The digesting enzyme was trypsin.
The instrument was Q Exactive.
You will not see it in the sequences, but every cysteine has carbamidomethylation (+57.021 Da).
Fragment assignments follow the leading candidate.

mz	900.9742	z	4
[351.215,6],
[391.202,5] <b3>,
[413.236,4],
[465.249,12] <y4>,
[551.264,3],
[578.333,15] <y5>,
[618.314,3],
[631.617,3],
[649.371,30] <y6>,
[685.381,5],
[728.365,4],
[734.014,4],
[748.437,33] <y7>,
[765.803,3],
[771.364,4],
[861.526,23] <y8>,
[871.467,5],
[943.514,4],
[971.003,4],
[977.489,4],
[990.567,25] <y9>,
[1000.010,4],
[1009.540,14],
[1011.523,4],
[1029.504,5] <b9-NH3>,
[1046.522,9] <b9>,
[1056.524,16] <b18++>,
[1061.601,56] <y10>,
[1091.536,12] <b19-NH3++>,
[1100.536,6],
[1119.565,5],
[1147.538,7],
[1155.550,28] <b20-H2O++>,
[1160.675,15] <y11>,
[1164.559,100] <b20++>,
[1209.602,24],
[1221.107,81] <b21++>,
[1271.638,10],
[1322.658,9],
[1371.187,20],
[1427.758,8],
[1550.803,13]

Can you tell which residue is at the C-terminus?
K, lysine.

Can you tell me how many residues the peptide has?
It has 32 residues.

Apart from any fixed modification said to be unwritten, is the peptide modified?
Modifications to report: none.

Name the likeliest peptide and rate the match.
FKDPENTTLYILDKFDGNSELVAELVALNGFK
P(correct): 99%

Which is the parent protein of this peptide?
Rhodanese-like domain-containing protein 4, chloroplastic (STR4, Q9M158), residues 195 to 226 (shared; other genes: 4).

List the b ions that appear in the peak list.
b3, b9, b18, b20 and b21.